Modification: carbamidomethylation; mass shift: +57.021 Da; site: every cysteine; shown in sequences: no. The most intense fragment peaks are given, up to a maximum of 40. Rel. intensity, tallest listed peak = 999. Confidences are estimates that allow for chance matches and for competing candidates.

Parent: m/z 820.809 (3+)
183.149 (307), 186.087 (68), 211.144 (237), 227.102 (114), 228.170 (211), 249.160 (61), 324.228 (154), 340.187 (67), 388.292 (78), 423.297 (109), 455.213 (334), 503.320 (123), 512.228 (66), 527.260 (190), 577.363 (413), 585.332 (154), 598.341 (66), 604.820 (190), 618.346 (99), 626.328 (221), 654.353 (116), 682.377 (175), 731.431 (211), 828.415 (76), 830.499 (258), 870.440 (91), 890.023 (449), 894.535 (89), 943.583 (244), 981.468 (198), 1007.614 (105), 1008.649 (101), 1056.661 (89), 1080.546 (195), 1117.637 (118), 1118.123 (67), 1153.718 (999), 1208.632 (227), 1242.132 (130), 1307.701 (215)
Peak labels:
internal GQ	186.087
b2-17	211.144
internal PE	227.102
b2	228.170
internal PLL	324.228
internal PEL	340.187
y3	388.292
internal VPLL	423.297
internal PELD	455.213
y4	503.320
internal PPFGQ	527.260
y10^2	577.363
b11^2	604.820
y5	618.346
internal PPFGQV	626.328
b12^2	654.353
b6	682.377
y6	731.431
y7	830.499
y16^2	890.023
y8	943.583
y9	1056.661
y10	1153.718
b11	1208.632
b12	1307.701
Rank 1: VKPELDPPFGQVPLLVIDDKIK (0.99)
Modified residues: none
Measured neutral mass: 2459.405 Da

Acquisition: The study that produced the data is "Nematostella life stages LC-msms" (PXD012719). Sample origin: Nematostella vectensis. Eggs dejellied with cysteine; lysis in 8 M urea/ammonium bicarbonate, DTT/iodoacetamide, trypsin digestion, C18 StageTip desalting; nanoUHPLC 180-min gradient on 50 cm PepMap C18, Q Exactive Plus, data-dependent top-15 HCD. Digestion enzyme: trypsin. Peptide fragmentation: HCD.